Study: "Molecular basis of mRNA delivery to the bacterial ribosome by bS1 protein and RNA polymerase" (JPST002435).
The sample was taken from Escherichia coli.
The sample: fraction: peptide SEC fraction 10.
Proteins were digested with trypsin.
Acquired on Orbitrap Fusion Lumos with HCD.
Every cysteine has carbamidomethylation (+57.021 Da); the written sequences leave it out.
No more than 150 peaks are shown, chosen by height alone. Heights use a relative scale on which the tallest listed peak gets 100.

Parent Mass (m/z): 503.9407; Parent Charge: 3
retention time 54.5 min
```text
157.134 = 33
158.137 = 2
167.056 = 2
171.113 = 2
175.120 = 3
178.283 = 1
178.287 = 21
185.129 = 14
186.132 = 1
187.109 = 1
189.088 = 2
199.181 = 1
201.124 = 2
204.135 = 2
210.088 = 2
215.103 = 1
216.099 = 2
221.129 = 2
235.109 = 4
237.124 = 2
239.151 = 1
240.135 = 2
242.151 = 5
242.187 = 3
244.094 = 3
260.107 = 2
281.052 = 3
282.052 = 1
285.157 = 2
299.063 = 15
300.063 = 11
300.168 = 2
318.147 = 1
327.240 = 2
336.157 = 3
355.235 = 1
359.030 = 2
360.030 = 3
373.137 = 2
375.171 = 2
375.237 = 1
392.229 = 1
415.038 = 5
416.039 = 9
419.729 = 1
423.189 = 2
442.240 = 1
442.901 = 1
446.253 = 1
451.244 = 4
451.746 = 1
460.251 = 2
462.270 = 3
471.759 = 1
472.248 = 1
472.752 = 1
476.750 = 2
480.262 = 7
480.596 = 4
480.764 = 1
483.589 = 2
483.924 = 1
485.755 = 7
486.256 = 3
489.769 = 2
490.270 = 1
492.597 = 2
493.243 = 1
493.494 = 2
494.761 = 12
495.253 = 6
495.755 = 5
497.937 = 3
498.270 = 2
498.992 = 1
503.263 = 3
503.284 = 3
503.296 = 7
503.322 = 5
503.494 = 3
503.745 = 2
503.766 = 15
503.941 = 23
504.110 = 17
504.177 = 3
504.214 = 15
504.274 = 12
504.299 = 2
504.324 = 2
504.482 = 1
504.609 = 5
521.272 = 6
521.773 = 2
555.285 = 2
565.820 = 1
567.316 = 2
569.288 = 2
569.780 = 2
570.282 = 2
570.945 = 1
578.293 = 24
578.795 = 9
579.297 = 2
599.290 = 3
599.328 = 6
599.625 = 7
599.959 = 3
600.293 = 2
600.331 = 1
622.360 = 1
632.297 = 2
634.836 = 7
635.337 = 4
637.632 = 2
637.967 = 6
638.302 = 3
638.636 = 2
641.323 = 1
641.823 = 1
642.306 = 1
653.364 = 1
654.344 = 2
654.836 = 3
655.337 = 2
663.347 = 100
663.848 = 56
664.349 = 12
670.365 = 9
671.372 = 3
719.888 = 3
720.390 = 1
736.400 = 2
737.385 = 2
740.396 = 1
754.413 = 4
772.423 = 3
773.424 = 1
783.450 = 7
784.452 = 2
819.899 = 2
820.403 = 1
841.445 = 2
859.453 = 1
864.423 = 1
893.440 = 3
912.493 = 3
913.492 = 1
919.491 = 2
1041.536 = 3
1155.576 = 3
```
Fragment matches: nothing assigned
Rank 1: unknown